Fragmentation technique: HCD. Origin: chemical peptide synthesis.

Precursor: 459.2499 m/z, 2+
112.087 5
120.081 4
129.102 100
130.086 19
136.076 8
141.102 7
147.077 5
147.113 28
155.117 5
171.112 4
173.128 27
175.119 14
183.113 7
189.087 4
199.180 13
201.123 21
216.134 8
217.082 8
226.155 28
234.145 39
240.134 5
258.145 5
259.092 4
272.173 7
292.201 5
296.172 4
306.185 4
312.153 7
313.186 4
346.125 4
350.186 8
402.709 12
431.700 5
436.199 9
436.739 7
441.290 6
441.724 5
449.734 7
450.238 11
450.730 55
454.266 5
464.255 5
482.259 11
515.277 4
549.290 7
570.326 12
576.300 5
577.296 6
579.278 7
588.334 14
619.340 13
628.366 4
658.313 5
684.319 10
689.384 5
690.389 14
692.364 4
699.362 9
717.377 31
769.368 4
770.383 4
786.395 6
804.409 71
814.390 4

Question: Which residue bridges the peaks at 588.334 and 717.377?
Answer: It works out to 129.043, which fits glutamate (E) (residue mass 129.043).

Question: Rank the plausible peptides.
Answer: LSEEPKSK
Estimated confidence: 99%

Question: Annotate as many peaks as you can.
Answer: 129.102 [y_1-H2O], 130.086 [y_1-NH3], 147.113 [y_1], 173.128 [a_2], 183.113 [b_2-H2O], 189.087 [SE-CO internal], 201.123 [b_2], 216.134 [y_2-H2O], 217.082 [SE internal], 226.155 [PK internal], 234.145 [y_2], 259.092 [EE internal], 312.153 [b_3-H2O], 313.186 [PKS internal], 346.125 [SEE internal], 350.186 [y_6-H2O++], 402.709 [y_7++], 570.326 [y_5-H2O], 588.334 [y_5], 699.362 [y_6-H2O], 717.377 [y_6], 786.395 [y_7-H2O], 804.409 [y_7]